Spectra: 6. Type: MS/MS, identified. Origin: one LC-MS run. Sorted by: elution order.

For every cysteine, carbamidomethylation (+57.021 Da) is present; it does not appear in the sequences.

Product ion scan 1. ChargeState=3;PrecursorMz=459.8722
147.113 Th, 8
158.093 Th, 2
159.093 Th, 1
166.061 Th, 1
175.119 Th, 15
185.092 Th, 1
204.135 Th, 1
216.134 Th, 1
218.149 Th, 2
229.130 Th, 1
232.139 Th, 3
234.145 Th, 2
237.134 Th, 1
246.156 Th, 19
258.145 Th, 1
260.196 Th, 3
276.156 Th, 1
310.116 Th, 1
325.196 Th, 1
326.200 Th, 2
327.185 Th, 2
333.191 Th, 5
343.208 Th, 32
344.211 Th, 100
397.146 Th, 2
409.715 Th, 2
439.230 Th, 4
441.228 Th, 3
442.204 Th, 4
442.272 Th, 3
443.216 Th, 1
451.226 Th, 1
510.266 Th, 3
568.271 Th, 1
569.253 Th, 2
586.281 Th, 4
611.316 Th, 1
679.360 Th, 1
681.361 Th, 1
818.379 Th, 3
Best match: DGHSPEGSTATYR
ID confidence: 90%
Modifications: none
Theoretical neutral mass: 1376.5957 Da
Backbone bonds with an ion: 6 of 12
Protein match: Peroxisomal membrane protein PEX14 (Pex14, Q642G4)
Taxon: Rattus norvegicus
Peak labels:
147.113 Th, 8 (?)
158.093 Th, 2 (y1-NH3)
159.093 Th, 1 (?)
166.061 Th, 1 (?)
175.119 Th, 15 (y1)
185.092 Th, 1 (?)
204.135 Th, 1 (?)
216.134 Th, 1 (?)
218.149 Th, 2 (?)
229.130 Th, 1 (?)
232.139 Th, 3 (?)
234.145 Th, 2 (?)
237.134 Th, 1 (?)
246.156 Th, 19 (?)
258.145 Th, 1 (?)
260.196 Th, 3 (?)
276.156 Th, 1 (?)
310.116 Th, 1 (b3)
325.196 Th, 1 (?)
326.200 Th, 2 (?)
327.185 Th, 2 (?)
333.191 Th, 5 (?)
343.208 Th, 32 (?)
344.211 Th, 100 (?)
397.146 Th, 2 (b4)
409.715 Th, 2 (?)
439.230 Th, 4 (y3)
441.228 Th, 3 (?)
442.204 Th, 4 (?)
442.272 Th, 3 (?)
443.216 Th, 1 (?)
451.226 Th, 1 (?)
510.266 Th, 3 (y4)
568.271 Th, 1 (?)
569.253 Th, 2 (?)
586.281 Th, 4 (?)
611.316 Th, 1 (y5)
679.360 Th, 1 (?)
681.361 Th, 1 (?)
818.379 Th, 3 (?)

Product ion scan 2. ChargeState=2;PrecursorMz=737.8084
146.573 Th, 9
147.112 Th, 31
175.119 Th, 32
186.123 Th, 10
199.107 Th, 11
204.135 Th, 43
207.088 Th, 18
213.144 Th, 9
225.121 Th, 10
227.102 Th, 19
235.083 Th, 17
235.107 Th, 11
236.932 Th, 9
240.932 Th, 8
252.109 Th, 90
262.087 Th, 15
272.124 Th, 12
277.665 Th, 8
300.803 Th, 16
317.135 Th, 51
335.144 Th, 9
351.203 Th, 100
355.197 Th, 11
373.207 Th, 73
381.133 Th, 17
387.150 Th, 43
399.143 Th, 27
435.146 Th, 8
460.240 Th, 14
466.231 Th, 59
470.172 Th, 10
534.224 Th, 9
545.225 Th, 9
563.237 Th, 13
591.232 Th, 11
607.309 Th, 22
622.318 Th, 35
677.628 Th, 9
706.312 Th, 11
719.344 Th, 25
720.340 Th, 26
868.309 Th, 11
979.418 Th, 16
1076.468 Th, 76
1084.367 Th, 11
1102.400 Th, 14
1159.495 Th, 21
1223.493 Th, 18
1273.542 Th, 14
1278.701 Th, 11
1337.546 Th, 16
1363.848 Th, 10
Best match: HNM(ox)PPCDFSPEK
ID confidence: 99%
Modifications: oxidation on M3
Theoretical neutral mass: 1473.6017 Da
Backbone bonds with an ion: 8 of 11
Protein match: Alanine--glyoxylate aminotransferase 2, mitochondrial (Agxt2, Q64565)
Taxon: Rattus norvegicus
Peak labels:
146.573 Th, 9 (?)
147.112 Th, 31 (y1)
175.119 Th, 32 (?)
186.123 Th, 10 (?)
199.107 Th, 11 (?)
204.135 Th, 43 (?)
207.088 Th, 18 (?)
213.144 Th, 9 (?)
225.121 Th, 10 (?)
227.102 Th, 19 (?)
235.083 Th, 17 (b2-NH3)
235.107 Th, 11 (?)
236.932 Th, 9 (?)
240.932 Th, 8 (?)
252.109 Th, 90 (b2)
262.087 Th, 15 (?)
272.124 Th, 12 (?)
277.665 Th, 8 (?)
300.803 Th, 16 (?)
317.135 Th, 51 (?)
335.144 Th, 9 (b3-CH4SO)
351.203 Th, 100 (?)
355.197 Th, 11 (y3-H2O)
373.207 Th, 73 (y3)
381.133 Th, 17 (b3-H2O)
387.150 Th, 43 (?)
399.143 Th, 27 (b3)
435.146 Th, 8 (?)
460.240 Th, 14 (y4)
466.231 Th, 59 (?)
470.172 Th, 10 (int PPCD)
534.224 Th, 9 (?)
545.225 Th, 9 (?)
563.237 Th, 13 (?)
591.232 Th, 11 (b10-H2O²⁺)
607.309 Th, 22 (y5)
622.318 Th, 35 (?)
677.628 Th, 9 (?)
706.312 Th, 11 (?)
719.344 Th, 25 (?)
720.340 Th, 26 (?)
868.309 Th, 11 (b7)
979.418 Th, 16 (y8)
1076.468 Th, 76 (y9)
1084.367 Th, 11 (?)
1102.400 Th, 14 (b9)
1159.495 Th, 21 (?)
1223.493 Th, 18 (y10)
1273.542 Th, 14 (y11-CH4SO)
1278.701 Th, 11 (?)
1337.546 Th, 16 (y11)
1363.848 Th, 10 (?)

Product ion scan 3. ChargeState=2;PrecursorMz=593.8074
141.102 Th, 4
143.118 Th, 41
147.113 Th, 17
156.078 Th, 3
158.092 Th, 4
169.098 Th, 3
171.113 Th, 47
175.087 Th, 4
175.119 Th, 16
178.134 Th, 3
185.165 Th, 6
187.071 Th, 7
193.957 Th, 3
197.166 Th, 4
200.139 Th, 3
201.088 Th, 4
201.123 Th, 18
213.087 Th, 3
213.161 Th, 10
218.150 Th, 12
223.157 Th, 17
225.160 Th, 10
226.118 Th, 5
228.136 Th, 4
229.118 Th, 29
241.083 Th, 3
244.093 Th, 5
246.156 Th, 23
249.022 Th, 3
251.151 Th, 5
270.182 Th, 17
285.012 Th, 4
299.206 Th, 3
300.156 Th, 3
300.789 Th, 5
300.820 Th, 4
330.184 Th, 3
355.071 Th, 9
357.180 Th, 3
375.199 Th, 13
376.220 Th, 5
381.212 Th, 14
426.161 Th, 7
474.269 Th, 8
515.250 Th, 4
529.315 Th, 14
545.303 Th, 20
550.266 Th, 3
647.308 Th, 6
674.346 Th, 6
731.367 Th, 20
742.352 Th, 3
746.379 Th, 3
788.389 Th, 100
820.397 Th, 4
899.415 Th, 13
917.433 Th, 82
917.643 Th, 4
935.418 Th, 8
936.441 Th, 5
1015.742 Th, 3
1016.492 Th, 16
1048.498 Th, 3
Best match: GLVEGGEAVEAR
ID confidence: 99%
Modifications: none
Theoretical neutral mass: 1185.5990 Da
Backbone bonds with an ion: 10 of 11
Peak labels:
141.102 Th, 4 (?)
143.118 Th, 41 (a2)
147.113 Th, 17 (?)
156.078 Th, 3 (?)
158.092 Th, 4 (y1-NH3)
169.098 Th, 3 (?)
171.113 Th, 47 (b2)
175.087 Th, 4 (?)
175.119 Th, 16 (y1)
178.134 Th, 3 (?)
185.165 Th, 6 (int LV-CO)
187.071 Th, 7 (int EG)
193.957 Th, 3 (?)
197.166 Th, 4 (?)
200.139 Th, 3 (?)
201.088 Th, 4 (int EA)
201.123 Th, 18 (int VE-CO)
213.087 Th, 3 (?)
213.161 Th, 10 (int LV)
218.150 Th, 12 (?)
223.157 Th, 17 (?)
225.160 Th, 10 (?)
226.118 Th, 5 (?)
228.136 Th, 4 (?)
229.118 Th, 29 (int VE)
241.083 Th, 3 (?)
244.093 Th, 5 (int EGG)
246.156 Th, 23 (y2)
249.022 Th, 3 (?)
251.151 Th, 5 (?)
270.182 Th, 17 (b3)
285.012 Th, 4 (?)
299.206 Th, 3 (?)
300.156 Th, 3 (int EAV)
300.789 Th, 5 (?)
300.820 Th, 4 (?)
330.184 Th, 3 (?)
355.071 Th, 9 (?)
357.180 Th, 3 (y7-H2O²⁺)
375.199 Th, 13 (y3)
376.220 Th, 5 (?)
381.212 Th, 14 (b4-H2O)
426.161 Th, 7 (?)
474.269 Th, 8 (y4)
515.250 Th, 4 (?)
529.315 Th, 14 (?)
545.303 Th, 20 (y5)
550.266 Th, 3 (?)
647.308 Th, 6 (?)
674.346 Th, 6 (y6)
731.367 Th, 20 (y7)
742.352 Th, 3 (?)
746.379 Th, 3 (?)
788.389 Th, 100 (y8)
820.397 Th, 4 (?)
899.415 Th, 13 (y9-H2O)
917.433 Th, 82 (y9)
917.643 Th, 4 (?)
935.418 Th, 8 (?)
936.441 Th, 5 (?)
1015.742 Th, 3 (?)
1016.492 Th, 16 (y10)
1048.498 Th, 3 (?)

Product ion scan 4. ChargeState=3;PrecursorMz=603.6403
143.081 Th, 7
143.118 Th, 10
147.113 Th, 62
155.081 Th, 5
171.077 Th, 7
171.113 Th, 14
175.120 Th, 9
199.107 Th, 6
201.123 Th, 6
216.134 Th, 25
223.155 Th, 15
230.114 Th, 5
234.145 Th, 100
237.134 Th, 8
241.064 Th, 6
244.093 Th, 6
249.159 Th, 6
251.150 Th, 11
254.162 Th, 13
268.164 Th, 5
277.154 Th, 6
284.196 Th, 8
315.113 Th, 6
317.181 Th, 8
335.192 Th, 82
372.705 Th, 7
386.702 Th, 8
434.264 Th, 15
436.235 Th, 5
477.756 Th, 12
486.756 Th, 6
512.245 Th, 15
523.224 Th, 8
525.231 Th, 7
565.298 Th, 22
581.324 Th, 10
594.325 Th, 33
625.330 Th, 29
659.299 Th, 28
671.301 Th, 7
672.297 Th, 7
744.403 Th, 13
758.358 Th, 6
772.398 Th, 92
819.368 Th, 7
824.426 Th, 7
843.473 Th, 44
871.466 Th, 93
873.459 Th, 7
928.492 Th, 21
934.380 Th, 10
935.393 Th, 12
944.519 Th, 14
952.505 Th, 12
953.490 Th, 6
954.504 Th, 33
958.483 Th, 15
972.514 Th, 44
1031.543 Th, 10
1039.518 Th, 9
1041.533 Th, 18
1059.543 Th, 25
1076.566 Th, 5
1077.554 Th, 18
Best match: CPGLLTQSQMKPGTYK
ID confidence: 90%
Modifications: only the fixed ones
Theoretical neutral mass: 1807.8961 Da
Backbone bonds with an ion: 6 of 15
Peak labels:
143.081 Th, 7 (?)
143.118 Th, 10 (?)
147.113 Th, 62 (y1)
155.081 Th, 5 (?)
171.077 Th, 7 (?)
171.113 Th, 14 (?)
175.120 Th, 9 (?)
199.107 Th, 6 (?)
201.123 Th, 6 (?)
216.134 Th, 25 (?)
223.155 Th, 15 (?)
230.114 Th, 5 (?)
234.145 Th, 100 (?)
237.134 Th, 8 (?)
241.064 Th, 6 (?)
244.093 Th, 6 (?)
249.159 Th, 6 (?)
251.150 Th, 11 (?)
254.162 Th, 13 (?)
268.164 Th, 5 (?)
277.154 Th, 6 (?)
284.196 Th, 8 (?)
315.113 Th, 6 (b3)
317.181 Th, 8 (?)
335.192 Th, 82 (?)
372.705 Th, 7 (?)
386.702 Th, 8 (?)
434.264 Th, 15 (?)
436.235 Th, 5 (?)
477.756 Th, 12 (?)
486.756 Th, 6 (?)
512.245 Th, 15 (?)
523.224 Th, 8 (?)
525.231 Th, 7 (?)
565.298 Th, 22 (y5)
581.324 Th, 10 (?)
594.325 Th, 33 (?)
625.330 Th, 29 (?)
659.299 Th, 28 (?)
671.301 Th, 7 (?)
672.297 Th, 7 (?)
744.403 Th, 13 (?)
758.358 Th, 6 (?)
772.398 Th, 92 (?)
819.368 Th, 7 (?)
824.426 Th, 7 (y7)
843.473 Th, 44 (?)
871.466 Th, 93 (?)
873.459 Th, 7 (?)
928.492 Th, 21 (?)
934.380 Th, 10 (?)
935.393 Th, 12 (?)
944.519 Th, 14 (?)
952.505 Th, 12 (y8)
953.490 Th, 6 (?)
954.504 Th, 33 (?)
958.483 Th, 15 (?)
972.514 Th, 44 (?)
1031.543 Th, 10 (?)
1039.518 Th, 9 (y9)
1041.533 Th, 18 (?)
1059.543 Th, 25 (?)
1076.566 Th, 5 (?)
1077.554 Th, 18 (?)

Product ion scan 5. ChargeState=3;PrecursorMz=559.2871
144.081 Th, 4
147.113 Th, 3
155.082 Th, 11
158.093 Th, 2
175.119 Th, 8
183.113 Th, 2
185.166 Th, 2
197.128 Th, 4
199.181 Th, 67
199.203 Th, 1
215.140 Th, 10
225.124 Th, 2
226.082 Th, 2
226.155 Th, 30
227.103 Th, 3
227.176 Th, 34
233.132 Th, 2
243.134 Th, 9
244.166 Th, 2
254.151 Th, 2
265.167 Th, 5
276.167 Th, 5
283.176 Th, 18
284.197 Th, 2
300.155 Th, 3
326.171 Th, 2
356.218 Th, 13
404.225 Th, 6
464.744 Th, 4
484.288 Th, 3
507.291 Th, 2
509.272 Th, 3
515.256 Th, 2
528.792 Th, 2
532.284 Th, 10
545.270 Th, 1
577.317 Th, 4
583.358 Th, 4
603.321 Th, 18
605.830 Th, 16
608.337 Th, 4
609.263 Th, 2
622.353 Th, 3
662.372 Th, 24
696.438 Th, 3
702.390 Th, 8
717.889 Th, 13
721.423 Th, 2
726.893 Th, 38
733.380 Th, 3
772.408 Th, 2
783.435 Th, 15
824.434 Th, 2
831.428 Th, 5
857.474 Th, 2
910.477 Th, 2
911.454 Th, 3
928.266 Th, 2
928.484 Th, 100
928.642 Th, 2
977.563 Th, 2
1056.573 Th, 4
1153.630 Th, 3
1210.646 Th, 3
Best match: IRVDVLENQAM(ox)DTR
ID confidence: 90%
Modifications: oxidation on M11
Theoretical neutral mass: 1674.8359 Da
Backbone bonds with an ion: 6 of 13
Peak labels:
144.081 Th, 4 (?)
147.113 Th, 3 (?)
155.082 Th, 11 (?)
158.093 Th, 2 (y1-NH3)
175.119 Th, 8 (y1)
183.113 Th, 2 (?)
185.166 Th, 2 (?)
197.128 Th, 4 (?)
199.181 Th, 67 (?)
199.203 Th, 1 (?)
215.140 Th, 10 (?)
225.124 Th, 2 (?)
226.082 Th, 2 (?)
226.155 Th, 30 (?)
227.103 Th, 3 (?)
227.176 Th, 34 (?)
233.132 Th, 2 (?)
243.134 Th, 9 (?)
244.166 Th, 2 (?)
254.151 Th, 2 (?)
265.167 Th, 5 (?)
276.167 Th, 5 (y2)
283.176 Th, 18 (b5-H2O²⁺)
284.197 Th, 2 (?)
300.155 Th, 3 (?)
326.171 Th, 2 (?)
356.218 Th, 13 (?)
404.225 Th, 6 (?)
464.744 Th, 4 (?)
484.288 Th, 3 (b4)
507.291 Th, 2 (?)
509.272 Th, 3 (?)
515.256 Th, 2 (?)
528.792 Th, 2 (?)
532.284 Th, 10 (?)
545.270 Th, 1 (y5-CH4SO)
577.317 Th, 4 (?)
583.358 Th, 4 (b5)
603.321 Th, 18 (?)
605.830 Th, 16 (?)
608.337 Th, 4 (?)
609.263 Th, 2 (y5)
622.353 Th, 3 (?)
662.372 Th, 24 (?)
696.438 Th, 3 (b6)
702.390 Th, 8 (?)
717.889 Th, 13 (?)
721.423 Th, 2 (?)
726.893 Th, 38 (?)
733.380 Th, 3 (?)
772.408 Th, 2 (?)
783.435 Th, 15 (?)
824.434 Th, 2 (?)
831.428 Th, 5 (?)
857.474 Th, 2 (?)
910.477 Th, 2 (?)
911.454 Th, 3 (?)
928.266 Th, 2 (?)
928.484 Th, 100 (?)
928.642 Th, 2 (?)
977.563 Th, 2 (?)
1056.573 Th, 4 (?)
1153.630 Th, 3 (?)
1210.646 Th, 3 (?)

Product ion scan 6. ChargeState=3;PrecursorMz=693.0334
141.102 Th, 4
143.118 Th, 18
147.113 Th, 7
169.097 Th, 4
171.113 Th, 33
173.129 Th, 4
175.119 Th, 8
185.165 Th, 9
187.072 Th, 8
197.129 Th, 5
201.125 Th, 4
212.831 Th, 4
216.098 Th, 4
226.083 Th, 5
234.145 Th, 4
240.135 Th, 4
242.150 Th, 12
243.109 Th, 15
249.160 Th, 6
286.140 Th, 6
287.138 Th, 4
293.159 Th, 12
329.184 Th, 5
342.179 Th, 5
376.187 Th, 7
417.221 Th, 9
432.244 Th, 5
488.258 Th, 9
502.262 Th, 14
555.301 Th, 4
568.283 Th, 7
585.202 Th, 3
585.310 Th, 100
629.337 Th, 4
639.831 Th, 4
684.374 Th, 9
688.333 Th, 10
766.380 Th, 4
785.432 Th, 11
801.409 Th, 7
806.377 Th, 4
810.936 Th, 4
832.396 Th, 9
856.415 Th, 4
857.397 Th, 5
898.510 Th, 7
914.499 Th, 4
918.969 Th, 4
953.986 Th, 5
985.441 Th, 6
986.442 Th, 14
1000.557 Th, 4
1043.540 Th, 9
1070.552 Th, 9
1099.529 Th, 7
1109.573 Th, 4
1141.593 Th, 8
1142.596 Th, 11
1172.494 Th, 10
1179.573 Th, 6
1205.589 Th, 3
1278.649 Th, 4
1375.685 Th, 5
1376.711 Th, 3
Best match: VAASQLTQHAGDLTVPAGGQR
ID confidence: 99%
Modifications: none
Theoretical neutral mass: 2076.0712 Da
Backbone bonds with an ion: 14 of 20
Protein match: ADP-ribosylation factor interacting protein 1, isoform CRA_b (Arfip1, A6J5X0)
Taxon: Rattus norvegicus
Peak labels:
141.102 Th, 4 (int PA-CO)
143.118 Th, 18 (a2)
147.113 Th, 7 (?)
169.097 Th, 4 (int PA)
171.113 Th, 33 (b2)
173.129 Th, 4 (int TV-CO)
175.119 Th, 8 (y1)
185.165 Th, 9 (?)
187.072 Th, 8 (?)
197.129 Th, 5 (int VP)
201.125 Th, 4 (int TV)
212.831 Th, 4 (?)
216.098 Th, 4 (int SQ)
226.083 Th, 5 (?)
234.145 Th, 4 (?)
240.135 Th, 4 (?)
242.150 Th, 12 (b3)
243.109 Th, 15 (int GGQ)
249.160 Th, 6 (?)
286.140 Th, 6 (int GDL)
287.138 Th, 4 (?)
293.159 Th, 12 (y6²⁺)
329.184 Th, 5 (b4)
342.179 Th, 5 (?)
376.187 Th, 7 (?)
417.221 Th, 9 (y4)
432.244 Th, 5 (?)
488.258 Th, 9 (y5)
502.262 Th, 14 (?)
555.301 Th, 4 (?)
568.283 Th, 7 (y6-NH3)
585.202 Th, 3 (?)
585.310 Th, 100 (y6)
629.337 Th, 4 (?)
639.831 Th, 4 (y13²⁺)
684.374 Th, 9 (y7)
688.333 Th, 10 (?)
766.380 Th, 4 (?)
785.432 Th, 11 (y8)
801.409 Th, 7 (?)
806.377 Th, 4 (?)
810.936 Th, 4 (y16²⁺)
832.396 Th, 9 (?)
856.415 Th, 4 (?)
857.397 Th, 5 (?)
898.510 Th, 7 (y9)
914.499 Th, 4 (?)
918.969 Th, 4 (?)
953.986 Th, 5 (y19²⁺)
985.441 Th, 6 (?)
986.442 Th, 14 (?)
1000.557 Th, 4 (?)
1043.540 Th, 9 (?)
1070.552 Th, 9 (y11)
1099.529 Th, 7 (?)
1109.573 Th, 4 (?)
1141.593 Th, 8 (y12)
1142.596 Th, 11 (y12 13C)
1172.494 Th, 10 (?)
1179.573 Th, 6 (b12)
1205.589 Th, 3 (?)
1278.649 Th, 4 (y13)
1375.685 Th, 5 (b14-H2O)
1376.711 Th, 3 (?)

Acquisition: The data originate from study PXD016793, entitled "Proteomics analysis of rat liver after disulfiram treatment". The sample analysed here came from Rattus norvegicus. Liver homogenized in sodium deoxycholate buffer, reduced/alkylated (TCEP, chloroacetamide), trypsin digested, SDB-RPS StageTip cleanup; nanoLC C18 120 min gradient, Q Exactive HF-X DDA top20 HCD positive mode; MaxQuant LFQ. Recorded for this sample: strain: Sprague-Dawley; material: liver; treatment: none (standard diet alone); dose: 0 mg/kg body weight; medium: standard diet; time: 12 weeks. The digest was prepared with trypsin. MS2 fragmentation method: HCD.